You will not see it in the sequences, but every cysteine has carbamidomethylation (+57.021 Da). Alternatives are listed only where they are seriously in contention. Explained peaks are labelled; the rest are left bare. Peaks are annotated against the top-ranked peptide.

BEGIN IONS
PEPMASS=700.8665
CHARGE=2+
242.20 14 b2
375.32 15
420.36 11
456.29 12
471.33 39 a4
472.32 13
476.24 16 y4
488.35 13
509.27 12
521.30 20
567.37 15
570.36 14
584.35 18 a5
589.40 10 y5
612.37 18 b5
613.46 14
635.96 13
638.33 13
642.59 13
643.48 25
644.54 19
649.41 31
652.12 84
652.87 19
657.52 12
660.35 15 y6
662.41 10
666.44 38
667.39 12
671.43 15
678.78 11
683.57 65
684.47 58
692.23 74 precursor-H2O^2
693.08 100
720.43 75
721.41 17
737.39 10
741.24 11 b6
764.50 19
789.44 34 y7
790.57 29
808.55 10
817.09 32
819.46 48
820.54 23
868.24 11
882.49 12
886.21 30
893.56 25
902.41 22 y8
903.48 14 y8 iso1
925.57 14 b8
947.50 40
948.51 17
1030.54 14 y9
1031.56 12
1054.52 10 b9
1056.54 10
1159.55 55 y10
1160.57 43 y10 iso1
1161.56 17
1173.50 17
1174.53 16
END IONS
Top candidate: LQEQIEALEAEK
P(correct): 0.99
Mods: none; Elemental formula: C60H101N15O23; Calculated mass: 1399.7195 Da; Mass error: -0.7 ppm; Explained intensity: 27%; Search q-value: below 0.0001

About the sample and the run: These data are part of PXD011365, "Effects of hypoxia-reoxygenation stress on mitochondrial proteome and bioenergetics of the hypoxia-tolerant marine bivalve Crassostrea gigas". This one is from Magallana gigas. The sample: material: gill mitochondria; extract: phosphoprotein-enriched mitochondrial proteins. Cleavage enzyme: trypsin. Fragments were measured at unit resolution, so match them within 0.5 m/z.